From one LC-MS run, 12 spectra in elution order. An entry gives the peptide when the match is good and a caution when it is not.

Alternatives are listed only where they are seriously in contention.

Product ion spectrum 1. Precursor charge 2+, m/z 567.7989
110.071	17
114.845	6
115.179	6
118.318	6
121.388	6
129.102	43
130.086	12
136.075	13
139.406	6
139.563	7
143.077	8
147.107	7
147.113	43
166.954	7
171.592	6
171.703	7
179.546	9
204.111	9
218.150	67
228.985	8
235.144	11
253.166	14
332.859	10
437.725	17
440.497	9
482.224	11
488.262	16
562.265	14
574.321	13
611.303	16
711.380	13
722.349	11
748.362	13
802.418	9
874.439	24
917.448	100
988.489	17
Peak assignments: y1 147.113, y2 218.150, b3 488.262, b6 802.418, b7 917.448, b8 988.489, y1-H2O 129.102, y1-NH3 130.086, b2-NH3 253.166
Peptide candidates:
#1 IRW(diox)VTNDAK (confidence 90%)
Calculated monoisotopic mass: 1133.5829 Da
Backbone bonds with an ion: 4 of 8
Source protein: Hypothetical lipoprotein (Fjoh_3186, A5FF13)
Observed mass: 1133.583 Da
Order not fixed by the main ion series: I1-W3, V4-N6

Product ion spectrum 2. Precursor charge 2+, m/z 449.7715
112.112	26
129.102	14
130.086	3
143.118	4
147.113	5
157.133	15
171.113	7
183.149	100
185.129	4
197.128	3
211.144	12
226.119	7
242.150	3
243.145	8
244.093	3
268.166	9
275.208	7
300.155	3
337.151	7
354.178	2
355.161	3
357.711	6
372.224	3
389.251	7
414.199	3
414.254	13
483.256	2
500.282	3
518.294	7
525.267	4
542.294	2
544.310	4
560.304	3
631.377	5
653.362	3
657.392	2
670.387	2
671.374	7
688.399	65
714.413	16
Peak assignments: no assignments
Peptide candidates: unknown
Observed mass: 897.528 Da

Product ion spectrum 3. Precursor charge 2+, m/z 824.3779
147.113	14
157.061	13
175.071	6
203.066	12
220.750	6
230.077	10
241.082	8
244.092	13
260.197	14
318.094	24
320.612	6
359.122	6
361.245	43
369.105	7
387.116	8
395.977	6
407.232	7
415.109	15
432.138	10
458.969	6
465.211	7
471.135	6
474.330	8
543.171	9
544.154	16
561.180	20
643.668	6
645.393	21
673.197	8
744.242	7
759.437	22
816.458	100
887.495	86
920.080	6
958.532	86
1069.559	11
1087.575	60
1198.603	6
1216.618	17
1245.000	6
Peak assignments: y1 147.113, y2 260.197, y3 361.245, y4 474.330, y6 645.393, y7 759.437, y8 816.458, y9 887.495, y10 958.532, y11 1087.575, y12 1216.618, b2 203.066, b3 318.094, b4 432.138, b5 561.180, y11-H2O 1069.559, y12-H2O 1198.603, b4-NH3 415.109, b5-H2O 543.171, b5-NH3 544.154, b6-NH3 673.197, a2 175.071, DN internal 230.077, NE internal 244.092, DNE internal 359.122
Peptide candidates:
#1 SDDNEEAAGNGNITLK (confidence 99%)
Calculated monoisotopic mass: 1646.7384 Da
Backbone bonds with an ion: 13 of 15
Source protein: Hypothetical lipoprotein (Fjoh_5006, A5F9W8)
Observed mass: 1646.741 Da
Order not fixed by the main ion series: S1-D2, G11-N12

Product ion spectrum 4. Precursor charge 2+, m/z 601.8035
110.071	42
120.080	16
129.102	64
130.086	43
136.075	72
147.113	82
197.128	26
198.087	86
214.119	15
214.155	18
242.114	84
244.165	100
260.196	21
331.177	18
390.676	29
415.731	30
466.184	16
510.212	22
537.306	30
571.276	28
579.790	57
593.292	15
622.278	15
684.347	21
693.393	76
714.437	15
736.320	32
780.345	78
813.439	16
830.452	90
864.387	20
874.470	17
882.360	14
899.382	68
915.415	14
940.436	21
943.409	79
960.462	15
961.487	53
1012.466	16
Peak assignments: y1 147.113, y2 260.196, y4 537.306, y6 693.393, y7 830.452, y7^2 415.731, y8 961.487, b2 242.114, b4 510.212, b7 780.345, b7^2 390.676, b8 943.409, y1-H2O 129.102, y1-NH3 130.086, a2 214.119, a8 915.415, parent-NH3^2 593.292, immonium H 110.071, immonium Y 136.075
Peptide candidates:
#1 (+26)-TNMHGVNYIK (confidence 70%)
Observed mass: 1201.592 Da

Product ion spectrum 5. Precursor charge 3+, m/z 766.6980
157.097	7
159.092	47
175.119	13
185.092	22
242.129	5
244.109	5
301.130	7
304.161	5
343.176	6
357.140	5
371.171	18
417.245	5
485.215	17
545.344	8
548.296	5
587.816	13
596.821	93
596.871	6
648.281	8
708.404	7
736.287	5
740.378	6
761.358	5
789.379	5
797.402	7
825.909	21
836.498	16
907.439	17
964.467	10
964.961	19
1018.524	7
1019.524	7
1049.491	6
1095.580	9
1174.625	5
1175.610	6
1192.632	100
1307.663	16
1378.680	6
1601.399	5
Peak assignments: y1 175.119, y2 304.161, y3 417.245, y4 545.344, y5 708.404, y6 836.498, y9 1095.580, y9^2 548.296, y10 1192.632, y10^2 596.821, y11 1307.663, y13^2 740.378, y14^2 797.402, y15^2 825.909, y16^2 907.439, y17^2 964.467, b2 185.092, b3 371.171, b4 485.215, b5 648.281, y10-H2O 1174.625, y10-NH3 1175.610, y10-H2O^2 587.816, a2 157.097, a3 343.176, GW internal 244.109, WN internal 301.130, DPGS internal 357.140, immonium W 159.092, y17^2 13C 964.961
Peptide candidates:
#1 (+26)-TGWNYGNTADPGSDKYKLER (confidence 90%)
Calculated monoisotopic mass: 2297.0713 Da
Backbone bonds with an ion: 15 of 19
Source protein: Uncharacterized protein (Fjoh_3246, A5FEV3)
Observed mass: 2297.072 Da
Order not fixed by the main ion series: T1-G2, T8-A9, G12-D14

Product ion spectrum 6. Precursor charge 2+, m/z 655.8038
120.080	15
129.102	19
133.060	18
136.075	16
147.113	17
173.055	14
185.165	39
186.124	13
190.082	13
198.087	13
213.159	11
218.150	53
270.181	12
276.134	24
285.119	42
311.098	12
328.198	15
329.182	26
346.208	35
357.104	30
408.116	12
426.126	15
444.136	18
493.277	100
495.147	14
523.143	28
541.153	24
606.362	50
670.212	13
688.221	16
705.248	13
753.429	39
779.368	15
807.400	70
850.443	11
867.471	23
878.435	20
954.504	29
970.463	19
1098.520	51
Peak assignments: y1 147.113, y2 218.150, y3 346.208, y4 493.277, y5 606.362, y6 753.429, y7 867.471, y8 954.504, b4 357.104, b5 444.136, b7 705.248, y1-H2O 129.102, y3-H2O 328.198, y3-NH3 329.182, y7-NH3 850.443, b5-H2O 426.126, b6-NH3 541.153, b7-NH3 688.221, GD internal 173.055, FQ internal 276.134, immonium F 120.080
Peptide candidates:
#1 SN(-nh3)GDSNFIFQAK (confidence 70%)
Observed mass: 1309.593 Da

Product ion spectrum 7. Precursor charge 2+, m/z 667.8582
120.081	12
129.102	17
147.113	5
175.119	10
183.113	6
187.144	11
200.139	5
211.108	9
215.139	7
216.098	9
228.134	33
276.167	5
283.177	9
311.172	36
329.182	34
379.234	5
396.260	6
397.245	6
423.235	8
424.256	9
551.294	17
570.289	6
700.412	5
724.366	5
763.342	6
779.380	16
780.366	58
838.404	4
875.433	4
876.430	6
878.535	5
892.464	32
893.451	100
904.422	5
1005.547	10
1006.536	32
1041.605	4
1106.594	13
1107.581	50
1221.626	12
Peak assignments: y1 175.119, y2 276.167, y3 423.235, y4 551.294, y6 780.366, y7 893.451, y8 1006.536, y9 1107.581, y10 1221.626, b2 228.134, b3 329.182, y6-NH3 763.342, y7-H2O 875.433, y7-NH3 876.430, b2-NH3 211.108, b3-H2O 311.172, b4-H2O 424.256, a2 200.139, TI-CO internal 187.144, TI internal 215.139, NT internal 216.098, immonium F 120.081
Peptide candidates:
#1 INTIINN(deam)QFTR (confidence 90%)
#2 INTIIN(deam)NQFTR (confidence 10%)
Calculated monoisotopic mass: 1333.6990 Da
Backbone bonds with an ion: 9 of 10
Source protein: Secretion system C-terminal sorting domain-containing protein (Fjoh_3296, A5FEQ3)
Observed mass: 1333.702 Da
Order not fixed by the main ion series: N6-N7

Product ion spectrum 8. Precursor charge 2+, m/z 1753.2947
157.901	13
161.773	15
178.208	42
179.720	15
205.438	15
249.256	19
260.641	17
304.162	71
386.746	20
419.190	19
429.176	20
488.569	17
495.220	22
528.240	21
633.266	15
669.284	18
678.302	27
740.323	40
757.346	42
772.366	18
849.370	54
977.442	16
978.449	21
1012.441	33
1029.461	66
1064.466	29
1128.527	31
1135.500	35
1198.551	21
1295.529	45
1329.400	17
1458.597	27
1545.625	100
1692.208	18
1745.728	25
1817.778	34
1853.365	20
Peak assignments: y2 304.162, y3 419.190, y6 678.302, y8 849.370, y9 977.442, y10 1064.466, y11 1135.500, y12 1295.529, y13 1458.597, y14 1545.625, y16 1745.728, b5 429.176, b6 528.240, b9 757.346, b12 1029.461, b13 1128.527, b8-NH3 669.284, b9-NH3 740.323, b12-NH3 1012.441, b14-NH3 1198.551, y9 13C 978.449
Peptide candidates:
#1 DAAGNVSAASNAVSVTTTAATVSYC(cam)ASQGNSTADER via the M+1 peak (confidence 90%)
Calculated monoisotopic mass: 3503.5707 Da
Backbone bonds with an ion: 16 of 35
Source protein: Peptidase family M4, thermolysin (Fjoh_0886, A5FLJ5)
Observed mass: 3504.575 Da (M+1 peak)
Order not fixed by the main ion series: D1-N5, S7-A9, S10-A12, S14-A20, T21-V22, G29-N30, S31-A33, E35-R36

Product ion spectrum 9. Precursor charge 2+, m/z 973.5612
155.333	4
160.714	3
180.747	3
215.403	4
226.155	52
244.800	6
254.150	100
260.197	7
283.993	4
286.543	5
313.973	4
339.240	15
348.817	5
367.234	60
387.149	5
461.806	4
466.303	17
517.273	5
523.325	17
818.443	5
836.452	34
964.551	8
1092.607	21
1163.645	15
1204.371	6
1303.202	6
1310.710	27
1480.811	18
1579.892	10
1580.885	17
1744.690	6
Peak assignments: y2 260.197, y8 836.452, y9 964.551, y11 1092.607, y12 1163.645, y13 1310.710, y15 1480.811, y16 1579.892, b2 254.150, b3 367.234, b4 466.303, b5 523.325, y8-H2O 818.443, a2 226.155, a3 339.240, y16 13C 1580.885
Peptide candidates:
#1 (+26)-NLLVGIFAGAKPTSGYAIK (confidence 90%)
Calculated monoisotopic mass: 1945.1037 Da
Backbone bonds with an ion: 10 of 18
Source protein: Hypothetical lipoprotein (Fjoh_0069, A5FNV5)
Observed mass: 1945.108 Da
Order not fixed by the main ion series: N1-L2, G9-A10, P12-A17, I18-K19

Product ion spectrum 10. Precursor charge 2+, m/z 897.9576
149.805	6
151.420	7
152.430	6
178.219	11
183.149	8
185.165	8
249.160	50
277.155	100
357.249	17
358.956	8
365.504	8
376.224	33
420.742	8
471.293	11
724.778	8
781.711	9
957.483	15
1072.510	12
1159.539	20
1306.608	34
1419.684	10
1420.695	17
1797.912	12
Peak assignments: y3 357.249, y4 471.293, y8 957.483, y9 1072.510, y10 1159.539, y11 1306.608, y12 1419.684, b2 277.155, b3 376.224, a2 249.160
Peptide candidates:
#1 LYVIFSN(deam)GDQWNPIK (confidence 99%)
Calculated monoisotopic mass: 1793.8988 Da
Backbone bonds with an ion: 8 of 14
Source protein: Hypothetical lipoprotein (Fjoh_1394, A5FK45)
Observed mass: 1793.901 Da
Order not fixed by the main ion series: L1-Y2, G8-W11, P13-K15

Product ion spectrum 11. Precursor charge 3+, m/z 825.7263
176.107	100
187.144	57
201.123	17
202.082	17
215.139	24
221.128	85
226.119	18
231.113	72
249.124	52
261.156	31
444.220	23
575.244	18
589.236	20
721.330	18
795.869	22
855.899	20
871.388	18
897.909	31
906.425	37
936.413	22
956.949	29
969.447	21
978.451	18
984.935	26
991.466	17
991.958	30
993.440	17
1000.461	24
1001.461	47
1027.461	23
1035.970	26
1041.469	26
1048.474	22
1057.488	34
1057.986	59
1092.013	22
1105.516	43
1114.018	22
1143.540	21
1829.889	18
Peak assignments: y2 261.156, y15^2 855.899, y16^2 906.425, y17^2 956.949, y18^2 1000.461, y19^2 1057.488, y20^2 1114.018, b2 249.124, y16-NH3^2 897.909, y18-H2O^2 991.466, y18-NH3^2 991.958, y19-H2O^2 1048.474, y20-NH3^2 1105.516, b2-H2O 231.113, b10-NH3 993.440, a2 221.128, TL-CO internal 187.144, IS internal 201.123, NS internal 202.082, TL internal 215.139, y19^2 13C 1057.986
Peptide candidates:
#1 FTLNSTTSTGEIVISYLGYENK with a calcium ion in place of two protons (+37.947 Da); the site is not settled (confidence 40%)
Observed mass: 2474.157 Da

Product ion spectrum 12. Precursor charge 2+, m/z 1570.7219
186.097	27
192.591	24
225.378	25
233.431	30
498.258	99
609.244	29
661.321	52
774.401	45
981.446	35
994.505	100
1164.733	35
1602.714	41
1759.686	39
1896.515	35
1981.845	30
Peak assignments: y9 994.505, y15 1602.714, b5 498.258, b6 661.321, b7 774.401
Peptide candidates:
#1 (+26)-LATGEYIGC(cam)FGLTEPDHGSDPGSMITNFK (confidence 40%)
Observed mass: 3139.429 Da

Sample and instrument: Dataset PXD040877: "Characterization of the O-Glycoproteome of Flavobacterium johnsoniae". Sample: Flavobacterium johnsoniae UW101. Sample conditions: strain: UW101; extract: SDS-PAGE gel bands, trypsin digest. The proteins were cleaved with trypsin. These spectra were measured on Orbitrap Fusion Lumos.